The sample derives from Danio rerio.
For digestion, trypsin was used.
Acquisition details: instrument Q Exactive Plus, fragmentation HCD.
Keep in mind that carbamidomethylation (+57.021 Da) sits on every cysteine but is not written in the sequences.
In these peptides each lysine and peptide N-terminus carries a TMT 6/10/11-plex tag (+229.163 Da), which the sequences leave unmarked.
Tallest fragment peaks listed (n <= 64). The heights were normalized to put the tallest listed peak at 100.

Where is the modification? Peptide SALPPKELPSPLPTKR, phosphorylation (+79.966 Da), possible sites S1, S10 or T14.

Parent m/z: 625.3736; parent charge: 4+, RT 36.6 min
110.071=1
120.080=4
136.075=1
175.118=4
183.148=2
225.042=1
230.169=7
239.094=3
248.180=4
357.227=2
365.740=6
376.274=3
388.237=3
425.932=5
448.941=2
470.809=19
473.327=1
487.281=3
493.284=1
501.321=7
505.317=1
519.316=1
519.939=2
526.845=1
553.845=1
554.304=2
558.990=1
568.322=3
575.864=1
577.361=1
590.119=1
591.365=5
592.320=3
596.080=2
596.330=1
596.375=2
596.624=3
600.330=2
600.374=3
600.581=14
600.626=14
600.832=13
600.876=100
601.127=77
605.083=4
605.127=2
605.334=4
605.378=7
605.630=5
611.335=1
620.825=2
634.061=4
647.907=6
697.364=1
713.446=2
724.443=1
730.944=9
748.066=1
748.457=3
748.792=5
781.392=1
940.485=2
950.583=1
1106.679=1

The modification resides on S10; written in full, SALPPKELPS[+79.9663]PLPTKR. The assignment to S10 agrees with y4(2+) at 365.740 and y6(2+) at 470.809, while the assignment to T14 does not. When tested against b3 at 501.321, b7(2+) at 591.365 and b8(2+) at 647.907, the placement at S10 holds and the placement at S1 does not.

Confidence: 0.99
Interpreted peaks: precursor-98(4+) at 600.88, precursor-98(4+) M+1 at 601.13, y6(2+) at 470.81, b10-98(2+) at 730.94, b3 at 501.32, intact tag at 230.17, b8(2+) at 647.91, y4(2+) at 365.74, b7(2+) at 591.37, y1 at 175.12, b2 at 388.24, y4-17 at 713.45, y4-17(2+) at 357.23, y7(2+) at 554.30, y13-98(2+) at 950.58, a3 at 473.33, y8-98(2+) at 553.85, b6(2+) at 526.85, y7-98(2+) at 505.32, y8-98 at 1106.68